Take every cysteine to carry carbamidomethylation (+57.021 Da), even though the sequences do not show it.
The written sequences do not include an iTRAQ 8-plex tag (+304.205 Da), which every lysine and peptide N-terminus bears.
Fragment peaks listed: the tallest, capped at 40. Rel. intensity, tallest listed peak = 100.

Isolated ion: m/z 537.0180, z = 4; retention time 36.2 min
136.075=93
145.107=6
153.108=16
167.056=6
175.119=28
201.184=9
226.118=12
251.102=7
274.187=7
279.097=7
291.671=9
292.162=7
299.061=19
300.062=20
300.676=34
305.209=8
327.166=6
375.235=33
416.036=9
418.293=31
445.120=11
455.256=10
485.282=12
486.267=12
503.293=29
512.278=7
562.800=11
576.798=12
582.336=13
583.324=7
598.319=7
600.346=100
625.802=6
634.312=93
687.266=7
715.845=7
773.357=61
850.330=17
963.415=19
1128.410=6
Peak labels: 136.075 immonium Y, 175.119 y1, 226.118 internal PQ, 251.102 internal DY-CO, 274.187 y2, 279.097 internal DY, 291.671 y5-H2O++, 292.162 y5-NH3++, 300.676 y5++, 305.209 tag ion, 327.166 internal PQT, 375.235 y3, 418.293 b1, 455.256 b5++, 485.282 y4-H2O, 486.267 y4-NH3, 503.293 y4, 512.278 b6++, 576.798 b7++, 582.336 y5-H2O, 583.324 y5-NH3, 600.346 y5, 625.802 b8-NH3++, 634.312 b8++, 715.845 b9++, 773.357 b10++
Best hit: LYGRDNEDYDPQTVR
Match probability: 99%
Chemical formula: C85[13C]7H141N26[15N]O32
Bond coverage: 11 of 14
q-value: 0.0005
Source protein: ubiquitinyl hydrolase 1 (Usp9x, A0A0G2K2C7)
Residues: 634-648
Neutral mass: 2144.043 Da
Residues the ladder does not order: Y2-D5

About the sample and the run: Sample species: Rattus rattus. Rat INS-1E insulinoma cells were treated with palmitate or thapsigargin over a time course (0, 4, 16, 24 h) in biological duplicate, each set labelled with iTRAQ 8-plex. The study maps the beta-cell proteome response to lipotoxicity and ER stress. Protease used: trypsin. Measured on LTQ Orbitrap Velos (HCD).